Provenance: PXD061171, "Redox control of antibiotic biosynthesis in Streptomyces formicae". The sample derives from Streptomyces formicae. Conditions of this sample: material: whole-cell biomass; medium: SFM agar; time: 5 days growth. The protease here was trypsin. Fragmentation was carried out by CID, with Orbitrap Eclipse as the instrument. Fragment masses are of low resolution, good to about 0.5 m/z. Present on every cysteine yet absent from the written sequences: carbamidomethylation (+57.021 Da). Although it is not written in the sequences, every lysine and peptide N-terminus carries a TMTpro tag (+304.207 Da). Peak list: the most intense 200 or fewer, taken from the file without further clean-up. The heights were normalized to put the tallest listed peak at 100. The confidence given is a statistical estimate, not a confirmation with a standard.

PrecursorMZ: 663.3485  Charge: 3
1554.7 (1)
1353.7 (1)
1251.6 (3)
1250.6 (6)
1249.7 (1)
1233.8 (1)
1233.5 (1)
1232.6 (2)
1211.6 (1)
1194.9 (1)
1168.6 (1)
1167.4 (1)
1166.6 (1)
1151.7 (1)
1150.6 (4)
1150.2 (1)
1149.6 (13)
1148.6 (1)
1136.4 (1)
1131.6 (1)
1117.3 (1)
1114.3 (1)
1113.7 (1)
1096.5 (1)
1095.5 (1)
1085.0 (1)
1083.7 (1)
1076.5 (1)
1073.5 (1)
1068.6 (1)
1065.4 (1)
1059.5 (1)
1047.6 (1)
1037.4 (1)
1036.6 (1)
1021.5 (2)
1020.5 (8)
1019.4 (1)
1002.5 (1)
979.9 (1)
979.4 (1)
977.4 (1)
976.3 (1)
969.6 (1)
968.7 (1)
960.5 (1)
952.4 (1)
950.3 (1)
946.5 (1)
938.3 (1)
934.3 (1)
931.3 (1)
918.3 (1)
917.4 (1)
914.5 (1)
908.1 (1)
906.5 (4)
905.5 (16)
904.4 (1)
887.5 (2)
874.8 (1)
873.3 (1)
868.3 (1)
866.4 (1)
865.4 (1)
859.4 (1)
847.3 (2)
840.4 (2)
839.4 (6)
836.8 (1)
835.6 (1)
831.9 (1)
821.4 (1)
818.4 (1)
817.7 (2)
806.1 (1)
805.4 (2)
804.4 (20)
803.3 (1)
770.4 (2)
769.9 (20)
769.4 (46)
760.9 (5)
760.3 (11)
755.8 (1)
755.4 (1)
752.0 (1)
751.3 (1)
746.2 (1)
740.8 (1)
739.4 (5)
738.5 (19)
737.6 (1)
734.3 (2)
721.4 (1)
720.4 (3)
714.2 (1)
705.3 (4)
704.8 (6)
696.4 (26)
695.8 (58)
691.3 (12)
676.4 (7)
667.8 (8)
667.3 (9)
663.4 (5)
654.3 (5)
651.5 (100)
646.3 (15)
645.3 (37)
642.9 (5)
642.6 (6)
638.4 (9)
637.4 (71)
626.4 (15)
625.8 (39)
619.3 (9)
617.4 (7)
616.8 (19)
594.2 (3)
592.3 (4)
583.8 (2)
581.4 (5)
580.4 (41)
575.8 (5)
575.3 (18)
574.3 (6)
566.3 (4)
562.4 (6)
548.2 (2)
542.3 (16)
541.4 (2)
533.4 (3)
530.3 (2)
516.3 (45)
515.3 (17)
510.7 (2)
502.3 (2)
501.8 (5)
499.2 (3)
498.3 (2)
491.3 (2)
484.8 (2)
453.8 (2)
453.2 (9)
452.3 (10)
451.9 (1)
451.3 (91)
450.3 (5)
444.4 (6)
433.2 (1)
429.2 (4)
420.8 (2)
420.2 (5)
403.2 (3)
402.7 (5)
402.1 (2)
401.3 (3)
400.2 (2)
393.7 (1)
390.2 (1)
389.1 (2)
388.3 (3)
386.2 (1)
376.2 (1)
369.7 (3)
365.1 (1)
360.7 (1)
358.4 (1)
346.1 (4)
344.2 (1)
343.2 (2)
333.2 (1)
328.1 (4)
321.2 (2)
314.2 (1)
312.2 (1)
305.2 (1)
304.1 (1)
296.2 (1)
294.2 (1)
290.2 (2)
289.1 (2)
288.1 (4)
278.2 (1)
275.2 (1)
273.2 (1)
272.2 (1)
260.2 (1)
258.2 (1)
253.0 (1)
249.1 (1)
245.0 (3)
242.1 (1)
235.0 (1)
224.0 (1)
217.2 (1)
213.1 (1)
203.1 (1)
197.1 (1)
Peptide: GEAELTDETTGEK
Assignment confidence: near certain
Modifications: only the fixed ones
Chemical formula: C71[13C]14H140N16[15N]4O33
Precursor mass error: -0.3 ppm
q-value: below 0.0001
Protein: L-ectoine synthase (ectC, A0A291Q5N1)
Location: 66-78
Species: Streptomyces formicae
Measured neutral mass: 1987.024 Da
Residues the ladder does not order: G1-E2, A3-E4
Ion assignments:
m/z 451.3: y1
m/z 637.4: y3
m/z 695.8: b11-H2O^2
m/z 769.4: b12^2
m/z 580.4: y2
m/z 625.8: b9^2
m/z 804.4: b5
m/z 738.5: y4
m/z 616.8: b9-H2O^2
m/z 575.3: b8^2
m/z 542.3: y7^2
m/z 905.5: b6
m/z 1149.6: b8
m/z 691.3: b4
m/z 760.3: b12-H2O^2
m/z 619.3: y3-H2O
m/z 638.4: y3 isotope
m/z 667.3: b10-H2O^2
m/z 1020.5: b7
m/z 676.4: b10^2
m/z 444.4: b6-H2O^2
m/z 1250.6: b9
m/z 839.4: y5
m/z 739.4: y4 isotope
m/z 501.8: b7-H2O^2
m/z 581.4: y2 isotope
m/z 420.2: y5^2
m/z 906.5: b6 isotope
m/z 566.3: b8-H2O^2
m/z 1251.6: b9 isotope
m/z 369.7: y4^2
m/z 720.4: y4-H2O
m/z 805.4: b5 isotope
m/z 491.3: b2
m/z 840.4: y5 isotope
m/z 510.7: b7^2
m/z 1021.5: b7 isotope
m/z 887.5: b6-H2O
m/z 721.4: y4-H2O isotope